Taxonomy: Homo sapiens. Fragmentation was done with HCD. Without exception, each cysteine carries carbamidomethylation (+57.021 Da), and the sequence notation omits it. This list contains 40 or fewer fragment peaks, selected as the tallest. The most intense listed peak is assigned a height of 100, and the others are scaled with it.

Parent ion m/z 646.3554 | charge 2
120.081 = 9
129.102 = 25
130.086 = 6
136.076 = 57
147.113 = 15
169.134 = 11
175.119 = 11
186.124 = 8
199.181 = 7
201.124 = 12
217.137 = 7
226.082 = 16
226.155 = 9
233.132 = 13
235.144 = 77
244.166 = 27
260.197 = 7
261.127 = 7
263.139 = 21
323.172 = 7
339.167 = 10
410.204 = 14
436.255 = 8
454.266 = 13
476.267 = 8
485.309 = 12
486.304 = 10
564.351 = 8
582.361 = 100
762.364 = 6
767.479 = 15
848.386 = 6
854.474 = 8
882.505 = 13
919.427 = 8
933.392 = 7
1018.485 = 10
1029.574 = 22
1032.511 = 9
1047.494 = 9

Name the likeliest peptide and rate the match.
1. YVFDGKPPQLK | 99%

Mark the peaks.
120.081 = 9 immonium F
129.102 = 25 y1-H2O
130.086 = 6 y1-NH3
136.076 = 57 immonium Y
147.113 = 15 y1
169.134 = 11 none
175.119 = 11 none
186.124 = 8 GK internal
199.181 = 7 none
201.124 = 12 none
217.137 = 7 none
226.082 = 16 none
226.155 = 9 KP internal
233.132 = 13 none
235.144 = 77 a2
244.166 = 27 none
260.197 = 7 y2
261.127 = 7 none
263.139 = 21 b2
323.172 = 7 PPQ internal
339.167 = 10 none
410.204 = 14 b3
436.255 = 8 PPQL internal
454.266 = 13 none
476.267 = 8 none
485.309 = 12 y4
486.304 = 10 none
564.351 = 8 none
582.361 = 100 y5
762.364 = 6 none
767.479 = 15 y7
848.386 = 6 none
854.474 = 8 none
882.505 = 13 y8
919.427 = 8 none
933.392 = 7 none
1018.485 = 10 none
1029.574 = 22 y9
1032.511 = 9 b9
1047.494 = 9 none

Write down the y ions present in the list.
y1, y2, y4, y5, y7, y8 and y9.